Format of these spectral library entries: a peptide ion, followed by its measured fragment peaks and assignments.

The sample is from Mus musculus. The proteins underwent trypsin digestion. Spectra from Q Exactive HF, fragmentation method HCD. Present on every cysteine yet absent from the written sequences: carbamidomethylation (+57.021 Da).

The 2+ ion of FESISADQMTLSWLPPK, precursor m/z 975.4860
120.080 24 imm F
129.102 5 y1-18
136.075 4
147.112 7 y1
155.081 5
159.091 3 imm W
173.128 13 SI-28 internal
175.118 4
199.107 3
201.122 7 SI internal
203.102 3
225.097 5
226.154 3 y2-18
231.096 4
244.164 22 y2
249.122 17 a2
270.143 3 SIS-18 internal
277.117 29 b2
288.153 4 SIS internal
288.201 8
310.138 3
312.154 2
323.206 4 y3-18
328.149 3
341.217 100 y3
346.138 26 b3-18
364.149 24 b3
383.190 2
385.170 5
431.227 4
449.238 3
454.300 8 y4
456.244 3
459.223 5 b4-18
480.217 3
484.238 5
581.784 3
643.831 17
720.868 10
727.413 6 y6
729.321 3
763.405 4
816.350 3
840.496 3 y7
860.409 3
876.475 5
941.542 7 y8
970.528 3
1049.475 7
1072.583 5 y9
1124.521 3
1133.523 3
1162.560 5
1189.602 7
1200.638 3 y10
1275.644 4
1286.654 3
1315.666 7 y11
1343.679 3
1374.713 3
1386.703 5 y12
1440.729 22
1473.735 14 y13
1862.890 3
Posterior probability: 99%

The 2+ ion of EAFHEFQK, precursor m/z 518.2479
120.080 62 imm F
129.102 100 y1-18
130.086 38 y1-17
136.075 12
147.112 45 y1
149.044 19
155.081 15
167.055 11
173.091 30 a2
175.118 18
183.076 12 b2-18
201.086 18 b2
203.084 6
240.133 16
251.149 10
257.159 7 y2-18
258.143 17 y2-17
267.107 11 HE internal
272.170 5
274.120 12
275.170 7 y2
276.133 5 FQ internal
281.050 22
285.133 10 FH internal
299.060 50
336.159 5 y5-17^2
338.181 5
344.673 26 y5^2
344.975 13
359.027 7
396.164 5 FHE-18 internal
414.175 16 FHE internal
415.035 15
418.207 16 y6^2
422.238 14 y3
439.206 13
453.725 8 y7^2
467.199 17 b4-18
485.212 10 b4
500.270 6
500.728 6
509.241 30 prec-18^2
533.273 6 y4-18
542.233 6 HEFQ internal
551.280 22 y4
568.249 6
596.244 37 b5-18
614.255 15 b5
631.289 5
687.376 13
688.337 26 y5
689.352 7
715.317 6
742.391 9
743.314 20 b6-18
760.338 10
761.325 13 b6
786.445 5
835.406 15 y6
871.371 7 b7-18
872.360 5 b7-17
889.379 6 b7
905.456 9
906.451 9 y7
Posterior probability: 99%

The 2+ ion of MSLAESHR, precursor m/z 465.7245
129.065 65
129.102 39
130.086 7
136.075 9
144.065 12
146.063 23
147.076 20
147.112 18
157.133 7
158.092 8 y1-17
173.128 24
175.118 67 y1
189.086 12
191.084 34 a2
195.076 6
201.069 15 b2-18
201.122 11
212.102 14
219.079 27 b2
240.097 49
241.081 10
258.107 26
277.654 11
278.154 11
279.154 25
286.101 8
300.147 6 y5^2
304.160 9
312.176 7 y2
314.152 21 b3-18
332.163 7 b3
336.198 12
353.180 11
356.688 12 y6^2
379.692 8
380.194 10
391.221 7
391.715 16
399.208 30 y3
400.206 9 y7^2
403.228 8
413.214 7
414.216 8
417.244 10
419.866 7
428.872 8
447.230 18
455.743 20
469.239 26
470.242 34
528.250 44 y4
554.301 14
557.302 42
558.305 75
560.222 8
599.288 100 y5
625.342 10
670.387 32
671.389 80
712.371 66 y6
758.384 7
782.427 11
793.417 6
799.402 76 y7
Posterior probability: 99%

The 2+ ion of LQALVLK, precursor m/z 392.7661
120.080 27
129.102 26 y1-18
130.065 4
130.086 13 y1-17
131.117 38
132.080 52
136.075 100
144.080 4
147.112 27 y1
157.133 7
160.075 12
175.118 18
185.128 17
185.164 4
189.101 12
193.096 52
195.148 8
200.102 4
201.101 4
207.112 13
208.097 6
213.159 5
216.064 4
225.122 11 b2-17
229.096 9
233.091 7
235.107 5
236.110 7
238.121 14
242.148 17 b2
242.184 5 y2-18
243.078 8
248.096 4
257.103 6
260.195 36 y2
271.073 5
284.195 26 ALV internal
286.117 30
286.148 8
288.201 15
295.143 94
306.636 4
313.185 15 b3
317.168 4
327.220 6
335.137 14
359.264 15 y3
363.152 4
367.232 6
395.226 8
399.675 8
405.676 6
408.681 8
412.254 8 QALV internal
414.681 12
423.686 13
472.347 8 y4
499.183 4
513.199 4
516.311 4
543.384 41 y5
653.432 5
654.416 28 y6-17
671.442 20 y6
Posterior probability: 99%